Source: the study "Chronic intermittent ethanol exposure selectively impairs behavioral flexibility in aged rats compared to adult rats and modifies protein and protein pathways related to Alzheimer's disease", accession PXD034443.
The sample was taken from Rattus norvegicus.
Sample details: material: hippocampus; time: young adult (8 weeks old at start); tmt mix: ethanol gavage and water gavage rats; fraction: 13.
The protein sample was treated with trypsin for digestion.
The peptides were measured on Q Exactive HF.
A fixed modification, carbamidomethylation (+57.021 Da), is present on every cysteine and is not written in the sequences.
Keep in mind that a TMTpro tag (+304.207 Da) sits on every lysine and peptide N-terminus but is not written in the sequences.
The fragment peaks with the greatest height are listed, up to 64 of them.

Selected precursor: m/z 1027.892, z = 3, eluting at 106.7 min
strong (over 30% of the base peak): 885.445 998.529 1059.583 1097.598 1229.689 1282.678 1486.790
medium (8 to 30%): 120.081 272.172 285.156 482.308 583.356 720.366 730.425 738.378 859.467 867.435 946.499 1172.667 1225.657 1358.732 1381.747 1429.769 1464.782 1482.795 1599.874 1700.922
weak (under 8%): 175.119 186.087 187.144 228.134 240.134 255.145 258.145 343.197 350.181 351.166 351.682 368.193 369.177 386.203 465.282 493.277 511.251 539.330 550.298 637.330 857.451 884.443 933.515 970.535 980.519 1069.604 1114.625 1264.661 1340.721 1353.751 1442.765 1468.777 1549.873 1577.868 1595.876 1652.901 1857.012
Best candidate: GMGSTFIVQGVTLGAEGIISEFTPLPR
Reliability: 0.99
Modified residues: only the fixed ones
Chemical formula: C133[13C]7H226N32[15N]2O41S
Matched intensity: 96%
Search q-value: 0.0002
Residues whose order the peaks leave open: G1-M2, P24-L25
Peak identities: 175.119 is y1 +R; 272.172 is y2 +P; 482.308 is y4 +PL; 583.356 is y5 +T; 730.425 is y6 +F; 859.467 is y7 +E; 946.499 is y8 +S; 1059.583 is y9 +I; 1172.667 is y10 +I; 1229.689 is y11 +G; 1358.732 is y12 +E; 1429.769 is y13 +A; 1486.790 is y14 +G; 1599.874 is y15 +L; 1700.922 is y16 +T; 1857.012 is y18 +GV; 493.277 is b2 +GM; 550.298 is b3 +G; 637.330 is b4 +S; 738.378 is b5 +T; 885.445 is b6 +F; 998.529 is b7 +I; 1097.598 is b8 +V; 1225.657 is b9 +Q; 1282.678 is b10 +G; 1381.747 is b11 +V; 1482.795 is b12 +T; 1595.876 is b13 +L; 1652.901 is b14 +G; 255.145 is y2-NH3; 1340.721 is y12-H2O; 1468.777 is y14-H2O; 720.366 is b5-H2O; 867.435 is b6-H2O; 980.519 is b7-H2O; 1264.661 is b10-H2O; 1464.782 is b12-H2O; 1577.868 is b13-H2O; 465.282 is a2; 857.451 is a6; 970.535 is a7; 1069.604 is a8; 1353.751 is a11; 186.087 is QG internal; 228.134 is VQ internal; 240.134 is GVT-H2O internal; 258.145 is GVT internal; 285.156 is VQG internal; 343.197 is TLGA internal; 386.203 is QGVT internal; 120.081 is immonium F